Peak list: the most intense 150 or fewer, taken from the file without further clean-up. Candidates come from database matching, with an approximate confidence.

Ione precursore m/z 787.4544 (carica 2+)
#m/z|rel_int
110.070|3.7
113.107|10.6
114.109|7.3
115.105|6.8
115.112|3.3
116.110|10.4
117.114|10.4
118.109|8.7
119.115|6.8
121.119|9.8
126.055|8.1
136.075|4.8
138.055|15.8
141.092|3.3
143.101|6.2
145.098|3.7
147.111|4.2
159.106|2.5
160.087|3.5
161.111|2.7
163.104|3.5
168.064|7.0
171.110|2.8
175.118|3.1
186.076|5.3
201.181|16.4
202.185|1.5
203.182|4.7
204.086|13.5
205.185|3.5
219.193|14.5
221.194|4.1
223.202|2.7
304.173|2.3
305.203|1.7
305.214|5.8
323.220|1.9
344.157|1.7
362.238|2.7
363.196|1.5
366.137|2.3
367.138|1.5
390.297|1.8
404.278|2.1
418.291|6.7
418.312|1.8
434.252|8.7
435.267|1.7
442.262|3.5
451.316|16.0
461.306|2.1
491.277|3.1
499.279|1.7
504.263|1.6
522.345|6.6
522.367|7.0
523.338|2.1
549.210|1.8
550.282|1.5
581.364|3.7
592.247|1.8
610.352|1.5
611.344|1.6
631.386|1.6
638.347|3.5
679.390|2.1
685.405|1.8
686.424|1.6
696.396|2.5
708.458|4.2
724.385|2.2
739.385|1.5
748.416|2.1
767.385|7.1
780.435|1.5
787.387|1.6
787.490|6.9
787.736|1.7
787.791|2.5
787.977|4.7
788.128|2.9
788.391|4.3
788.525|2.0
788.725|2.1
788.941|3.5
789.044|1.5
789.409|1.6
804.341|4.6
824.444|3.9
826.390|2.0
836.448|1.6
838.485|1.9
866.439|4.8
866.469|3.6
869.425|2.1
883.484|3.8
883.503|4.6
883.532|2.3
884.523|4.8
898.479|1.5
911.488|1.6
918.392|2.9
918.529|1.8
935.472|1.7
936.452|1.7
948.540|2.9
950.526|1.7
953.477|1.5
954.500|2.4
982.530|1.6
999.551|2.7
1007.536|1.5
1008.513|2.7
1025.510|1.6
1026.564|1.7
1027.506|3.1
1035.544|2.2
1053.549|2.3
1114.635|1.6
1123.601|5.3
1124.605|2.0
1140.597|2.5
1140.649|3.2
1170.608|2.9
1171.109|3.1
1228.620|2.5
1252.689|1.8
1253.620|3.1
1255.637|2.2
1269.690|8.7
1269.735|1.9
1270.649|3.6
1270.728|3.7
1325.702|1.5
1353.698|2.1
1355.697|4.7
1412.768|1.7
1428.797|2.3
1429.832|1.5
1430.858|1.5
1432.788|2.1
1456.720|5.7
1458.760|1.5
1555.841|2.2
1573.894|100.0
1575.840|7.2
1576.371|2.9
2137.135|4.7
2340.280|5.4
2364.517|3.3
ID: (itraq8)-EGFEVSVAK(itraq8)
Estimated confidence: strong, 90%
Lower-ranked matches: none close
Modifications: an iTRAQ 8-plex tag on the N-terminus and an iTRAQ 8-plex tag on K9
Formula: C57[13C]14H116N16[15N]2O21
Calculated mass: 1572.8973 Da
Precursor mass error: -1.9 ppm
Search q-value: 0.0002
Neutral mass: 1572.894 Da
Residues whose order the peaks leave open: V7-A8
What each peak is: 451.316: y1, 113.107: reporter, 116.110: reporter, 117.114: reporter, 121.119: reporter, 118.109: reporter, 434.252: b1, 114.109: reporter, 767.385: b4, 115.105: reporter, 119.115: reporter, 305.214: intact tag, 1123.601: b8, 708.458: y4, 866.469: b5, 638.347: b3, 115.112: reporter, 1140.649: y8, 491.277: b2, 1124.605: b8 M+1, 935.472: b6-18, 610.352: a3, 953.477: b6

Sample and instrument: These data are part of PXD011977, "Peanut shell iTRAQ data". Taxonomy: Arachis hypogaea. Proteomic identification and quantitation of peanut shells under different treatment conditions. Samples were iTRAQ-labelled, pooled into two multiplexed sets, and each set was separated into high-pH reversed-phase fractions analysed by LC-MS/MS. The sample: run type: fraction series; material: shell; extract: high-pH reversed-phase peptide fraction; itraq channels: mixed treatment conditions. Cleavage enzyme: trypsin. Acquisition instrument: TripleTOF 5600.